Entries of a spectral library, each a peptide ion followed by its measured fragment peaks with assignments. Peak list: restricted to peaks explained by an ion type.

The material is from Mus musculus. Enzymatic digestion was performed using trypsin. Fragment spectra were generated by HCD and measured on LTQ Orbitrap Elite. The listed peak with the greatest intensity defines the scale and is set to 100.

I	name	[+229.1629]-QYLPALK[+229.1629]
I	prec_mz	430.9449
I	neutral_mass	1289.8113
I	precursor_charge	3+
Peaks
136.076=16 "immonium Y";
230.170=100 "whole tag";
330.234=17 "a_1";
358.229=46 "b_1";
376.275=62 "y_1";
489.360=20 "y_2";
493.302=16 "a_2";
521.294=36 "b_2";
560.403=8 "y_3";
657.442=8 "y_4"
//
Assignment confidence: confident